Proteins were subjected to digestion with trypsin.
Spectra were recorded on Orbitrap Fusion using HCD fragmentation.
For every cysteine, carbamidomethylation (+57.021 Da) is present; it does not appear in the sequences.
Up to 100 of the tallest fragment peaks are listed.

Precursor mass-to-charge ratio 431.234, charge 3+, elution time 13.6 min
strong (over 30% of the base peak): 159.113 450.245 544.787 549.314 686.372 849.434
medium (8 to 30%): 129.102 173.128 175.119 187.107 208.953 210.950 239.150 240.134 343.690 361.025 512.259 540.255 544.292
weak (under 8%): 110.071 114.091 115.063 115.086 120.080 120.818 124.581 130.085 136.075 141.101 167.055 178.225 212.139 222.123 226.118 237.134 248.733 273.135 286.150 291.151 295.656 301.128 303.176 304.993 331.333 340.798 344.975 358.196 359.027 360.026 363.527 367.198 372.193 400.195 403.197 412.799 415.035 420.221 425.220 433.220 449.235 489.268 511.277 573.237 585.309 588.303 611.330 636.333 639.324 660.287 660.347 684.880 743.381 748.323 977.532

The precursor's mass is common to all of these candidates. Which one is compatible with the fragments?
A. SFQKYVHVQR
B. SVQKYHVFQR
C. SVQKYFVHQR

Answer B: SVQKYHVFQR.

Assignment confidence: 0.99
Explained peaks:
110.071	imm. H
120.080	imm. F
136.075	imm. Y
159.113	a2
175.119	y1
187.107	b2
237.134	int(HV)
273.135	int(YH-CO)
286.150	y2-NH3
301.128	int(YH)
303.176	y2
343.690	y5^2
372.193	b6^2
400.195	int(YHV)
420.221	int(QKY)
425.220	y6^2
433.220	y3-NH3
450.245	y3
489.268	y7^2
512.259	int(HVFQ)
544.787	y8-NH3^2
549.314	y4
686.372	y5
743.381	b6
849.434	y6
977.532	y7